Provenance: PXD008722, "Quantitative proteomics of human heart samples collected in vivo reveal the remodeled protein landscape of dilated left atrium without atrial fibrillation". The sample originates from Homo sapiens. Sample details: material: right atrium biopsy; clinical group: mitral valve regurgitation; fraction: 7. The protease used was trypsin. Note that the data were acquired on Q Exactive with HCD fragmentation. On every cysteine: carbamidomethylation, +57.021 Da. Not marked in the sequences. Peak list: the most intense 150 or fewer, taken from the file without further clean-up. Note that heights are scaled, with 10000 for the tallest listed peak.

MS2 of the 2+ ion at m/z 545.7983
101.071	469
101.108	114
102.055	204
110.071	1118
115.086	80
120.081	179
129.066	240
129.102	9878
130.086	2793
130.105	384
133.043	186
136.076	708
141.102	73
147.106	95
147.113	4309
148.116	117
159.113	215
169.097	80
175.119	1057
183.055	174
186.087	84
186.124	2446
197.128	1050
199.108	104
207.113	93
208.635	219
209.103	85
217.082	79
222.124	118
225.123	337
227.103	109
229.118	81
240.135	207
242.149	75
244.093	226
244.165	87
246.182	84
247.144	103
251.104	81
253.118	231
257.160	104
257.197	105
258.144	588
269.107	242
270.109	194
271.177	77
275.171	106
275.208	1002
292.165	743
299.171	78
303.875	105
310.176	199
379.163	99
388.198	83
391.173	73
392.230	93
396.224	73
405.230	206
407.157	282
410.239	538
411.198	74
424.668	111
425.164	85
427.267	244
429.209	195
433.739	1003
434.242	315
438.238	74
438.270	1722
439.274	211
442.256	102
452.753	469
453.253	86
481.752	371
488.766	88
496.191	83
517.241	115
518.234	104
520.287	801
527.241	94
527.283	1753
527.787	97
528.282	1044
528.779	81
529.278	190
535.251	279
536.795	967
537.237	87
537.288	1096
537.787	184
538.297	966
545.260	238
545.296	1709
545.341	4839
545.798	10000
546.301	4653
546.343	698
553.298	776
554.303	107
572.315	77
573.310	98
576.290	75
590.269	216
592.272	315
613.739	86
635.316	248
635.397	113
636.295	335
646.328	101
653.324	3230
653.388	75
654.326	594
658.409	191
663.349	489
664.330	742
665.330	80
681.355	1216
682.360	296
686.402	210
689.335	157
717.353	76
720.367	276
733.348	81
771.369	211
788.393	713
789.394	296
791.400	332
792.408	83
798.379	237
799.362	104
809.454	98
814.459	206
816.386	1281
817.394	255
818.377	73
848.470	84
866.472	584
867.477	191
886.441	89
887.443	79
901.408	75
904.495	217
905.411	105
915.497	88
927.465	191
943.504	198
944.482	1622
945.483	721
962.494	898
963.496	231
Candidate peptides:
#1 (-17.03)-QIGKQDYKK [99%]
Modifications: cyclisation to pyroglutamate on the N-terminus | Elemental formula: C49H79N13O15 | Error: +0.2 ppm | Explained intensity: 70% | Backbone bonds with an ion: 7 of 8 | Protein match: Triple QxxK/R motif-containing protein (TRIQK, Q629K1) | Protein positions: 19-27
Ions assigned: 101.071: imm. Q; 101.108: imm. K; 129.102: y1-H2O; 130.086: y1-NH3; 130.105: y1-H2O M+1; 136.076: imm. Y; 147.113: y1; 148.116: y1 M+1; 186.124: int GK; 197.128: a2; 207.113: b2-H2O; 225.123: b2; 244.093: int QD; 257.160: int KQ; 257.197: y2-H2O; 275.208: y2; 292.165: int YK; 392.230: b4-H2O; 396.224: y6-H2O++; 405.230: y6++; 407.157: int QDY; 410.239: b4; 427.267: int IGKQ; 429.209: int GKQD; 433.739: y7++; 434.242: y7++ M+1; 438.270: y3; 439.274: y3 M+1; 520.287: b5-H2O; 535.251: int KQDY; 536.795: p-H2O++; 537.288: p-NH3++; 537.787: p-NH3++ M+1; 545.798: p++; 546.301: p++ M+1; 553.298: y4; 554.303: y4 M+1; 635.316: b6-H2O; 636.295: b6-NH3; 653.324: b6; 654.326: b6 M+1; 663.349: y5-H2O; 664.330: y5-NH3; 665.330: y5-NH3 M+1; 681.355: y5; 682.360: y5 M+1; 788.393: a7; 789.394: a7 M+1; 798.379: b7-H2O; 799.362: b7-NH3; 809.454: y6; 816.386: b7; 817.394: b7 M+1; 866.472: y7; 867.477: y7 M+1; 944.482: b8; 945.483: b8 M+1